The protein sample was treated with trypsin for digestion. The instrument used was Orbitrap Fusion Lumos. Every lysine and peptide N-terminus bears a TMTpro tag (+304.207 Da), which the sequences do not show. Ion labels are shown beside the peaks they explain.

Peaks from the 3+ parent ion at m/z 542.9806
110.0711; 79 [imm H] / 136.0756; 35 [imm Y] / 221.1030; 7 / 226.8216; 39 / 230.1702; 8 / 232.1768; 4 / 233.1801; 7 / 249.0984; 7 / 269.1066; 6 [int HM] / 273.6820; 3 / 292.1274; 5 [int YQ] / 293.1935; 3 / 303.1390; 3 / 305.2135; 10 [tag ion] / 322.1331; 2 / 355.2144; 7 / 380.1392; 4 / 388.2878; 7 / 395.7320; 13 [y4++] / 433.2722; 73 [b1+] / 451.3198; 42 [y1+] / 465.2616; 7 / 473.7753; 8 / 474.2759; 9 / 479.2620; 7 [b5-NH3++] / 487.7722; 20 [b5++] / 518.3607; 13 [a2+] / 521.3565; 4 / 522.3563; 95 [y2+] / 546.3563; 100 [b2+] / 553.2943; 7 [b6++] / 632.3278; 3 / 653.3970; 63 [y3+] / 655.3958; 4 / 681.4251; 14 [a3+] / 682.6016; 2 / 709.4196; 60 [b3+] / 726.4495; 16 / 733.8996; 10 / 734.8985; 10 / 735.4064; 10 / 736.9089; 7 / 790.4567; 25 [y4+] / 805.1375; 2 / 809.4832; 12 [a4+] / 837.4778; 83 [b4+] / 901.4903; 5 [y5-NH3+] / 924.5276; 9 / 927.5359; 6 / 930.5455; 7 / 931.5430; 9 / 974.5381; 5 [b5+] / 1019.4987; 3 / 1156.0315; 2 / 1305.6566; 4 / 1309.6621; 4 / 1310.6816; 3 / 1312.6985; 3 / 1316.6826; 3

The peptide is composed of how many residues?
It has 8 residues.

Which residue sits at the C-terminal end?
Lysine, K.

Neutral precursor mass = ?
It comes to 1625.920 Da, via (m/z − 1.00728) × 3.

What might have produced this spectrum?
QLYQHMAK
Confidence: 0.99

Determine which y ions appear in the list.
y1, y2, y3 and y4.

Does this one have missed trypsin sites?
None present.

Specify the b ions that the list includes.
b1, b2, b3, b4, b5 and b6.

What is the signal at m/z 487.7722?
The peak at m/z 487.7722 is the ion b5++, which here means the first 5 residues (QLYQH), charge 2+.